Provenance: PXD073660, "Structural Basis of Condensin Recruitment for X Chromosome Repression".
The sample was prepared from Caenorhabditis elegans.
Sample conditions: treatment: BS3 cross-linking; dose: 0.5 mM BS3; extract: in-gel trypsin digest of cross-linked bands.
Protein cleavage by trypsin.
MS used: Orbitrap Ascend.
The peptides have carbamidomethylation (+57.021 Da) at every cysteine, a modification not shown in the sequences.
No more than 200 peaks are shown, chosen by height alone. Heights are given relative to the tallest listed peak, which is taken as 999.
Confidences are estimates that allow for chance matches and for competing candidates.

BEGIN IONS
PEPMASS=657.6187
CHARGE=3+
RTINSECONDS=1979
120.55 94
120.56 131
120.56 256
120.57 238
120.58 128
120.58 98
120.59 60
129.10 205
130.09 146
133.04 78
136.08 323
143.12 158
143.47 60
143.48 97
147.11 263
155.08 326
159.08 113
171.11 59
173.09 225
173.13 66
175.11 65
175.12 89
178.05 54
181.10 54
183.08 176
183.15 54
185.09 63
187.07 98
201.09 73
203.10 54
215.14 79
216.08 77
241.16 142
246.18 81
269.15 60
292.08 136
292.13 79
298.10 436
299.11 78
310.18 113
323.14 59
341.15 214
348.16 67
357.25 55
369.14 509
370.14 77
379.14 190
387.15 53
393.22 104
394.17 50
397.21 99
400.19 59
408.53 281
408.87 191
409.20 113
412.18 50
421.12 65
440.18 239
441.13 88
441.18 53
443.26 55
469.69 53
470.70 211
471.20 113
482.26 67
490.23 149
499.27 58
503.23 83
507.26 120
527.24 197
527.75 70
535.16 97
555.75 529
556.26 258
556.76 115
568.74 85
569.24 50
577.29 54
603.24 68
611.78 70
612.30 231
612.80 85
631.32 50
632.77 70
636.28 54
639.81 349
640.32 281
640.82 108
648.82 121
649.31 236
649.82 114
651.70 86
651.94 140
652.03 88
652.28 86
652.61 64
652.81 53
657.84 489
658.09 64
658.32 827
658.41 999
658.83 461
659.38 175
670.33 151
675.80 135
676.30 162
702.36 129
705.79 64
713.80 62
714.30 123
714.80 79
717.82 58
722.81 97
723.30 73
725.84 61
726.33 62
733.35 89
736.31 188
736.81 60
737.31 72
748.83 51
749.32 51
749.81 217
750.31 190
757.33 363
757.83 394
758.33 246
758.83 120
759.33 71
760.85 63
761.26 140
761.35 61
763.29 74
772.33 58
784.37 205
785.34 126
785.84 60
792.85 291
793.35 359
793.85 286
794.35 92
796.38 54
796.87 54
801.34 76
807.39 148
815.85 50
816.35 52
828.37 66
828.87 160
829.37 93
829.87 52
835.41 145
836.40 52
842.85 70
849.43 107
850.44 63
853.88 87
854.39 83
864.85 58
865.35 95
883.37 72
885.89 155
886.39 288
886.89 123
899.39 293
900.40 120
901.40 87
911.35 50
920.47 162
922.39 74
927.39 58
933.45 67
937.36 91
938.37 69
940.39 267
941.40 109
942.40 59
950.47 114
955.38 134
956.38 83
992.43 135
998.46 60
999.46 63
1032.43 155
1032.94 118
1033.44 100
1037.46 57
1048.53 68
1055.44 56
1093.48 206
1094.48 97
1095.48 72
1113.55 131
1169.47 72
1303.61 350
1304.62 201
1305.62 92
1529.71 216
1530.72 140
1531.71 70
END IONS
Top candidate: EADAAYQTTVDNYNM[+15.9949]VK plus a sodium ion in place of a proton (+21.982 Da), site not determined
Confidence: high
Protein: Chromosome condensation protein dpy-27 (dpy-27, P48996) | Precursor neutral mass: 1969.834 Da
Peaks accounted for: y(1) at 147.11 | y(2) at 246.18 | y(3) at 393.22 | y(4) at 507.26 | y(5) at 670.33 | y(6) at 784.37 | y(10)(2+) at 611.78 | y(11)(2+) at 675.80 | y(12)(2+) at 757.33 | y(13)(2+) at 792.85 | y(14)(2+) at 828.37 | y(15)(2+) at 885.89 | b(2) at 201.09 | b(4) at 387.15 | y(1)-H2O at 129.10 | y(1)-NH3 at 130.09 | y(4)-CH4SO at 443.26 | y(4)-NH3 at 490.23 | y(12)-NH3(2+) at 748.83 | y(13)-CH4SO(2+) at 760.85 | y(15)-CH4SO(2+) at 853.88 | b(2)-H2O at 183.08 | b(3)-H2O at 298.10 | b(4)-H2O at 369.14 | b(5)-H2O at 440.18 | b(6)-H2O at 603.24 | b(11)-H2O at 1169.47 | a(2) at 173.09 | parent-NH3(3+) at 651.94 | Y immonium at 136.08 | b(3)-H2O+i at 299.11 | b(4)-H2O+i at 370.14 | b(5)-H2O+i at 441.18 | parent-NH3(3+)+i at 652.28 | parent-NH3(3+)+2i at 652.61 | y(11)(2+)+i at 676.30 | y(12)-NH3(2+)+i at 749.32 | y(12)(2+)+i at 757.83 | y(12)(2+)+2i at 758.33 | y(12)(2+)+3i at 758.83 | y(13)-CH4SO(2+)+i at 761.35 | y(13)(2+)+i at 793.35 | y(13)(2+)+2i at 793.85 | y(13)(2+)+3i at 794.35 | y(15)-CH4SO(2+)+i at 854.39 | y(15)(2+)+i at 886.39 | y(15)(2+)+2i at 886.89